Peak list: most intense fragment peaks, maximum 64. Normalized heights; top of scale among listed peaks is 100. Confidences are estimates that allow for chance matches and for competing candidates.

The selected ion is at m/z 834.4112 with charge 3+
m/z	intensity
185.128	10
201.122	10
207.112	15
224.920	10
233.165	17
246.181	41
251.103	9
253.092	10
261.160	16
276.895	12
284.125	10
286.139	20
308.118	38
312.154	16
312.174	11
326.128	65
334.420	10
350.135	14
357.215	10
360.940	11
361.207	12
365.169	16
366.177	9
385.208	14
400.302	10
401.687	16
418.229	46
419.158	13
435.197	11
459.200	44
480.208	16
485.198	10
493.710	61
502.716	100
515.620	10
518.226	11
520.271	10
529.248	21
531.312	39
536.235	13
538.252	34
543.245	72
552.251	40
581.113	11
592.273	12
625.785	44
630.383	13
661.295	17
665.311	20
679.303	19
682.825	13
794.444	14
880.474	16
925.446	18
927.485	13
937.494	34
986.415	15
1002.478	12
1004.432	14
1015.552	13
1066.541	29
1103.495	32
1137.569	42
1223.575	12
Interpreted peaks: 246.18 y2 +VK, 361.21 y3 +D, 418.23 y4 +G, 531.31 y5 +I, 630.38 y6 +V, 880.47 y8 +SY, 937.49 y9 +G, 1066.54 y10 +E, 1137.57 y11 +A, 682.83 b11^2, 286.14 int. IGD, 366.18 int. IHD, 385.21 int. VIGD, 592.27 int. PEIHD, 679.30 int. PEIHDS
Peptide call: [Acetyl]-M[Oxidation]HPEIHDSVFLAEGSYVIGDVK, very likely, 90%
Calculated monoisotopic mass: 2500.1944 Da
Error: +6.9 ppm
Backbone bonds with an ion: 9 of 21
Species: Chlorobaculum tepidum
Neutral mass: 2500.212 Da
Residues whose order the peaks leave open: M1-L11, S15-Y16, V21-K22

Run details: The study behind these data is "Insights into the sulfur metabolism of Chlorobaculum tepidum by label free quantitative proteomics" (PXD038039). The sample was sourced from Chlorobaculum tepidum TLS. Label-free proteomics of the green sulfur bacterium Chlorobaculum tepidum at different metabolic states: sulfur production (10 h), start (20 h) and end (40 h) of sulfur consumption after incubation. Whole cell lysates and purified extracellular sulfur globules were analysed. Peptides were produced with trypsin as the protease. Frag. method: HCD.